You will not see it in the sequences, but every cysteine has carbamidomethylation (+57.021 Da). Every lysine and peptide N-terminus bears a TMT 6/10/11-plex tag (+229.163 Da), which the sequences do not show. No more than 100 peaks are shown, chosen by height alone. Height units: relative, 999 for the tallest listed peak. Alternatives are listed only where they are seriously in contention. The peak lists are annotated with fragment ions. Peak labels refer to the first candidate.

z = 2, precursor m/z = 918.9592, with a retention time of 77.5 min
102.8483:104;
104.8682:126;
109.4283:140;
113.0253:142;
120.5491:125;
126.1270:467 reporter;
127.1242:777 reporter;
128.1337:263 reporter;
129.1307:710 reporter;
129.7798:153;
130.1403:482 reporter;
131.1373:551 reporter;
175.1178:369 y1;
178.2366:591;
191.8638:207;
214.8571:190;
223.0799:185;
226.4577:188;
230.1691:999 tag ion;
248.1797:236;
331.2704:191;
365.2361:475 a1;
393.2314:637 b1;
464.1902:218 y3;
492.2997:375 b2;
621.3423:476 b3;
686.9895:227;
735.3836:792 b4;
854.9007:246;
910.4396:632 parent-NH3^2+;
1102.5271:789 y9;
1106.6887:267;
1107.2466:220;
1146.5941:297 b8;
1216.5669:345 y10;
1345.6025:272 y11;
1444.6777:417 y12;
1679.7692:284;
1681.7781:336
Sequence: YVENPSQVLNCER
Chance of being right: 0.99
Close rivals: none
Modified residues: only the fixed ones
Chemical formula: C75[13C]4H126N21[15N]O26S
Calculated mass: 1835.9039 Da
Mass error: -0.0 ppm
Protein's organism: Felis catus

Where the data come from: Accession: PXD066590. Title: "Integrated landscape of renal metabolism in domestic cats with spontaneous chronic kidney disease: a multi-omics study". The analysed material came from Felis catus. The sample: material: kidney cortex. enzyme=trypsin. These spectra were measured on Orbitrap Fusion Lumos.